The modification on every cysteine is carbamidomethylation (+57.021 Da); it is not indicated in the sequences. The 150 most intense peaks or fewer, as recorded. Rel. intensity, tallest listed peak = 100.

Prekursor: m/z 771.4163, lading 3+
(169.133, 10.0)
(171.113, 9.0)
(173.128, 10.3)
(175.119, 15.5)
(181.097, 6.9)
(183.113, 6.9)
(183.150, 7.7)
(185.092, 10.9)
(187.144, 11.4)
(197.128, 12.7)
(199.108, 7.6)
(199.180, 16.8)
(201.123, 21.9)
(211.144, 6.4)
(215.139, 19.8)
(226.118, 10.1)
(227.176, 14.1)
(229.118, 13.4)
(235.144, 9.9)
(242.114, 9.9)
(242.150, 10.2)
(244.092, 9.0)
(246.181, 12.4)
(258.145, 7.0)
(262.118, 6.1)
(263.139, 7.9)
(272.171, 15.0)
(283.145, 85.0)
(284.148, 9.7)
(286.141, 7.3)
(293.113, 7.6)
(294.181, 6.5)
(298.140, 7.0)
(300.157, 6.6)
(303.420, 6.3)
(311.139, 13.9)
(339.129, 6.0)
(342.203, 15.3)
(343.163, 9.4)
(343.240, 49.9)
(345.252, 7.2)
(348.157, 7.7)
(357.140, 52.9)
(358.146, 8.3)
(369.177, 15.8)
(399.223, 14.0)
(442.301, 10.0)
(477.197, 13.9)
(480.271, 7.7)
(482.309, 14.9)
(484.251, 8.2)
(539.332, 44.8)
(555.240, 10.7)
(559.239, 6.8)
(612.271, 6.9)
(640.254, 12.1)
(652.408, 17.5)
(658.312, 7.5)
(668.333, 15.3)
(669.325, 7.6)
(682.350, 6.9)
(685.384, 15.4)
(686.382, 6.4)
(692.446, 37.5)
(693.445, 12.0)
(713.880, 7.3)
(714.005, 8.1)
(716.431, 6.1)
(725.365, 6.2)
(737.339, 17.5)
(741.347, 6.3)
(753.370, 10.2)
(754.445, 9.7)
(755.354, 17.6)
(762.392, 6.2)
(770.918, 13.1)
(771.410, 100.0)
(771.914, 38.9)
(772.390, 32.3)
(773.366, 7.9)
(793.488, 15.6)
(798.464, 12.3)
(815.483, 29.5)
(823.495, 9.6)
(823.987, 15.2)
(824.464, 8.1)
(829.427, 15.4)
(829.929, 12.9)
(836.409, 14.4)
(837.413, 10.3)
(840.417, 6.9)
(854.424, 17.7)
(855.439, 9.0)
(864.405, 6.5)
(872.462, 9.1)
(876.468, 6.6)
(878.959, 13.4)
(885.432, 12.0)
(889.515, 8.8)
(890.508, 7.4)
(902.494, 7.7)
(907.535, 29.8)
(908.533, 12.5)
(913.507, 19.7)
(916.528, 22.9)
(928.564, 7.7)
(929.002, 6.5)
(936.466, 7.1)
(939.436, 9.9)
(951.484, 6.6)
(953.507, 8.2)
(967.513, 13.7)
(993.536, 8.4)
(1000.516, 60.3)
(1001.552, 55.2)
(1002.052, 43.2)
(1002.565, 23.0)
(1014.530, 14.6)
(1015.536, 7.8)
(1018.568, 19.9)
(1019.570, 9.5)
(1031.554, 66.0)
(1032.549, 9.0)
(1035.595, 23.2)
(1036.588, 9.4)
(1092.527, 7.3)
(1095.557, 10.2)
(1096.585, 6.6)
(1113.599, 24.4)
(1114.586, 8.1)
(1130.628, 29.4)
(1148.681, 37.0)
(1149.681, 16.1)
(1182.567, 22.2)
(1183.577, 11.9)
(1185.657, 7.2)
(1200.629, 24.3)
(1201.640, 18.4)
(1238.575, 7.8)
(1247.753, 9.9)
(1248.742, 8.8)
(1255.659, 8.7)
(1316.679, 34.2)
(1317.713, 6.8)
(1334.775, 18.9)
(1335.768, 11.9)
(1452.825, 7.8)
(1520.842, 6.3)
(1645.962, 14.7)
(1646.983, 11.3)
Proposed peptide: YFPGSDPTLSVLQNTPIHVVK 99%
Modifications: none
Chemical formula: C107H166N26O31
Calculated mass: 2311.2212 Da
Mass error: +2.5 ppm
Share of listed intensity explained: 31%
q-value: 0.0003
Protein: Sacsin (SACS, Q9NZJ4)
Position in protein: 2933-2953
Measured neutral mass: 2311.227 Da
Order not shown by the fragments: Y1-F2, P3-D6, P7-L9, P16-I17, V20-K21
Assignments: 246.181 (y2), 345.252 (y3), 173.128 (y3 2+), 482.309 (y4), 692.446 (y6), 793.488 (y7), 907.535 (y8), 1035.595 (y9), 1148.681 (y10), 1247.753 (y11), 1334.775 (y12), 1645.962 (y15), 1001.552 (y19 2+), 311.139 (b2), 1018.568 (y9-NH3), 283.145 (a2), 771.410 (parent 3+), 242.114 (internal-PGS), 357.140 (internal-PGSD), 399.223 (internal-PTLS), 555.240 (internal-PGSDPT), 284.148 (a2 13C), 358.146 (internal-PGSD 13C), 693.445 (y6 13C), 908.533 (y8 13C), 1002.052 (y19 2+ 13C), 1019.570 (y9-NH3 13C), 1149.681 (y10 13C), 1335.768 (y12 13C)

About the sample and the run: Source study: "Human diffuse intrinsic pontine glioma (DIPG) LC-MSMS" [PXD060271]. The sample is from Homo sapiens. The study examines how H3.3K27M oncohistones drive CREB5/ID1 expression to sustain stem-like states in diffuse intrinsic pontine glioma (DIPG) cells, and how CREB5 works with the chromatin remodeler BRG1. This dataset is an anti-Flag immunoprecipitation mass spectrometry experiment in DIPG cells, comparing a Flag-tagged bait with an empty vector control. Experimental condition: material: cells; extract: anti-Flag immunoprecipitation. The sample was digested using trypsin. Spectra were recorded on Q Exactive HF using HCD fragmentation.